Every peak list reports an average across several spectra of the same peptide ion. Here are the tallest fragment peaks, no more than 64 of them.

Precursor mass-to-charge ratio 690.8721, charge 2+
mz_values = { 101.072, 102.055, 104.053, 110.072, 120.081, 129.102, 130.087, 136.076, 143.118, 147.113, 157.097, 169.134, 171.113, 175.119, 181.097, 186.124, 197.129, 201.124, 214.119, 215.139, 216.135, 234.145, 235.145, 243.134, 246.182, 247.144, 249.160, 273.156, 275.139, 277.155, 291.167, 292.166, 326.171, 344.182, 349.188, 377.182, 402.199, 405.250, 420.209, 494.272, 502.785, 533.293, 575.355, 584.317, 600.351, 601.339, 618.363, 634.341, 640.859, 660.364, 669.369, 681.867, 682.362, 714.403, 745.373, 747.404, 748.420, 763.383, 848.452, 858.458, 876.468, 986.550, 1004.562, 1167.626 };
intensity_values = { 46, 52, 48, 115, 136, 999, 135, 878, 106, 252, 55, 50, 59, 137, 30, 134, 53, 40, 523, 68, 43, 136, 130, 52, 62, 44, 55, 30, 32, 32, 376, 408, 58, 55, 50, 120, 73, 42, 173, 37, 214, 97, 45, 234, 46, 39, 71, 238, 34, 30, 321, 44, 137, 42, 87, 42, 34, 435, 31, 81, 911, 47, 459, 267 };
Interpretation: [+43.0058]-GIYKLETIEGSK (prob. 80%); [+43.0058]-GIYKLETLEGSK (prob. 20%)
Labelled peaks, assuming the first: y1 = 147.113, y2 = 234.145, y3 = 291.167, y4 = 420.209, y5 = 533.293, y6 = 634.341, y7 = 763.383, y8 = 876.468, y9 = 1004.562, y9^2 = 502.785, y10 = 1167.626, y10^2 = 584.317, y11^2 = 640.859, b2 = 214.119, b3 = 377.182, b5 = 618.363, b6 = 747.404, b7 = 848.452, y1-H2O = 129.102, y1-NH3 = 130.087, y2-H2O = 216.135, y3-H2O = 273.156, y4-H2O = 402.199, y7-H2O = 745.373, y8-H2O = 858.458, y9-H2O = 986.550, y9-NH3^2 = 494.272, b5-H2O = 600.351, b5-NH3 = 601.339, a2 = 186.124, a3 = 349.188, precursor-H2O^2 = 681.867, precursor-NH3^2 = 682.362, int. TI-H2O = 197.129, int. TI = 215.139, int. LE = 243.134, int. IY-CO = 249.160, int. IY = 277.155, int. YK = 292.166, int. LET-H2O = 326.171, int. LET = 344.182, int. IYK = 405.250, immonium E = 102.055, immonium Y = 136.076, b6 M+1 = 748.420

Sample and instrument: The sample was sourced from Escherichia coli. Dissociation method: HCD.